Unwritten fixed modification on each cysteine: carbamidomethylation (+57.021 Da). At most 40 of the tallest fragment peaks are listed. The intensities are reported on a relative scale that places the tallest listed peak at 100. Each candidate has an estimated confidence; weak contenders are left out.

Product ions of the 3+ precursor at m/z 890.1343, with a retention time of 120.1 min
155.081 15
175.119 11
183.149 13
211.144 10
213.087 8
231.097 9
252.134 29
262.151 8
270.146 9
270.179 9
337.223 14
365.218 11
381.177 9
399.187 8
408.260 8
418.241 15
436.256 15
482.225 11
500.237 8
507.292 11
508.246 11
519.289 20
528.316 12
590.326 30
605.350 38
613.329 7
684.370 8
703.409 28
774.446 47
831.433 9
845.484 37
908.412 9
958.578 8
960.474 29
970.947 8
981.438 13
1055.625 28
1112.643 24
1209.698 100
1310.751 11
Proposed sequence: IGVASGQAFEPATETPGPLAALATGVSR
Estimated confidence: firm, 99%
Runners-up: nothing close
Elemental formula: C117H190N32O39; Precursor mass error: -2.1 ppm; Bonds covered: 18 of 27; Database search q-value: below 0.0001; Order taken from the database: I1-V3, A4-Q7, P11-E14, G25-V26
Annotated peaks:
mz,ion
155.08,int(PG)
175.12,y1
183.15,int(PL-CO)
211.14,int(PL)
213.09,int(TE-H2O)
231.10,int(TE)
252.13,int(PGP)
262.15,y2
270.15,int(PAT)
270.18,b3
365.22,int(PGPL)
399.19,int(EPAT)
418.24,y4
436.26,int(PGPLA)
500.24,int(PATET)
507.29,int(PGPLAA)
519.29,y5
528.32,y11²⁺
590.33,y6
605.35,y13²⁺
613.33,b7
684.37,b8
703.41,y7
774.45,y8
831.43,b9
845.48,y9
958.58,y10
960.47,b10
1055.63,y11
1112.64,y12
1209.70,y13
1310.75,y14

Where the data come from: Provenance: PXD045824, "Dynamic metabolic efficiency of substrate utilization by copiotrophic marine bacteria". Species listed for the study: Alteromonas macleodii and Ruegeria pomeroyi DSS-3. The sample: strain: DSS-3; material: cells; medium: acetate. Digestion enzyme: trypsin. Recorded on Orbitrap Fusion.